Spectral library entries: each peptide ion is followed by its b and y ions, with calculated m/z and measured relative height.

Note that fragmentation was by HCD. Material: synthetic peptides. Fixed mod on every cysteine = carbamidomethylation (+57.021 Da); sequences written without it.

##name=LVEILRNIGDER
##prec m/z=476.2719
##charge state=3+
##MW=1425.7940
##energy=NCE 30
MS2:
175.12 = 5 (y1)
213.16 = 11 (b2)
304.16 = 31 (y2)
342.20 = 2 (b3)
430.22 = 1 (y7++)
476.21 = 5 (y4)
486.76 = 6 (y8++)
543.31 = 14 (y9++)
607.83 = 100 (y10++)
657.36 = 28 (y11++)
703.34 = 2 (y6)
END

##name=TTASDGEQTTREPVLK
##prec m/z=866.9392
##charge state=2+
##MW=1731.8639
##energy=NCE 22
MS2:
147.11 = 16 (y1)
260.20 = 28 (y2)
456.32 = 38 (y4)
476.20 = 15 (b5)
629.34 = 100 (y11++)
730.37 = 16 (y13++)
737.34 = 24 (b14++)
765.89 = 24 (y14++)
793.89 = 23 (b15++)
943.56 = 13 (y8)
1071.62 = 16 (y9)
1148.52 = 13 (b11)
1257.68 = 10 (y11)
1277.56 = 32 (b12)
1473.68 = 22 (b14)
1586.77 = 17 (b15)
END

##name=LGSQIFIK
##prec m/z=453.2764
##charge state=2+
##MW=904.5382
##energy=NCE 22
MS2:
147.11 = 17 (y1)
171.11 = 29 (b2)
258.14 = 4 (b3)
260.20 = 7 (y2)
368.22 = 7 (y6++)
386.20 = 4 (b4)
396.73 = 1 (y7++)
407.27 = 13 (y3)
499.29 = 3 (b5)
520.35 = 14 (y4)
646.36 = 7 (b6)
648.41 = 9 (y5)
735.44 = 53 (y6)
759.44 = 4 (b7)
792.46 = 100 (y7)
END

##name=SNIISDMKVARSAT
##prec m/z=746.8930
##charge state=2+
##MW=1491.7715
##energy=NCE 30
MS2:
120.07 = 2 (y1)
202.08 = 100 (b2)
315.17 = 92 (b3)
428.25 = 13 (b4)
432.24 = 4 (y8++)
434.24 = 7 (y4)
489.76 = 2 (y9++)
505.27 = 18 (y5)
515.28 = 3 (b5)
530.28 = 2 (b10++)
533.27 = 16 (y10++)
589.81 = 30 (y11++)
604.34 = 23 (y6)
608.33 = 7 (b11++)
630.31 = 5 (b6)
646.36 = 22 (y12++)
651.85 = 3 (b12++)
687.36 = 11 (b13++)
703.38 = 6 (y13++)
732.44 = 16 (y7)
761.35 = 3 (b7)
863.48 = 26 (y8)
889.44 = 1 (b8)
978.50 = 19 (y9)
988.51 = 4 (b9)
1059.55 = 4 (b10)
1065.54 = 75 (y10)
1178.62 = 35 (y11)
1291.70 = 5 (y12)
END